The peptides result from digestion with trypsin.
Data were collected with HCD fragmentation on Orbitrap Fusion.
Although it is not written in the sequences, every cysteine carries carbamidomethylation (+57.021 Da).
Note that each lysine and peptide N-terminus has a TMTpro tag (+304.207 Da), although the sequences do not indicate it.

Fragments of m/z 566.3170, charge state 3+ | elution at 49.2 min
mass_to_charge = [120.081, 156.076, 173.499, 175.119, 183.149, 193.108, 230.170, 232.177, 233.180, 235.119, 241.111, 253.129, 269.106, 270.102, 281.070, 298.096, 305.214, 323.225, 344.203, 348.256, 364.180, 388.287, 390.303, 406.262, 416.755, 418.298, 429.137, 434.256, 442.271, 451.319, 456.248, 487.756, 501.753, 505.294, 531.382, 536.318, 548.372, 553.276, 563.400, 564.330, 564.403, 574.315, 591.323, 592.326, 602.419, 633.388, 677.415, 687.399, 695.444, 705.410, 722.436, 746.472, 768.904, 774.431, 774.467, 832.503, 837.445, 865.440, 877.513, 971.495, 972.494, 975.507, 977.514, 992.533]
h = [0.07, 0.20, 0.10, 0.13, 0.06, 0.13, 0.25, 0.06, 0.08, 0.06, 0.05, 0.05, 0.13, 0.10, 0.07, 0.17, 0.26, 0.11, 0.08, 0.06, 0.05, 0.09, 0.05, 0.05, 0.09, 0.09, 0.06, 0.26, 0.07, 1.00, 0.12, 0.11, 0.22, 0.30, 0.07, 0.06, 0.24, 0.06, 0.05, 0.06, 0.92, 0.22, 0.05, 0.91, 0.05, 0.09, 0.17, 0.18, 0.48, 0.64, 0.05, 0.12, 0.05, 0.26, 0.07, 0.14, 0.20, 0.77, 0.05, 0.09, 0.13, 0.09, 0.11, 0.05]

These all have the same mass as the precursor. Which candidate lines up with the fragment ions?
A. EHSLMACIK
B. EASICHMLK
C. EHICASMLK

EASICHMLK, labeled B.

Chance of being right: 99%
Annotation: 451.32 y1, 564.40 y2, 695.44 y3, 832.50 y4, 416.76 y4^2+, 992.53 y5, 434.26 b1, 505.29 b2, 592.33 b3, 705.41 b4, 865.44 b5, 501.75 b6^2+, 975.51 y5-17, 574.32 b3-18, 687.40 b4-18, 406.26 a1, 564.33 a3, 677.42 a4, 837.45 a5, 241.11 internal HM-28, 269.11 internal HM, 270.10 internal CH-28, 298.10 internal CH, 429.14 internal CHM, 305.21 whole tag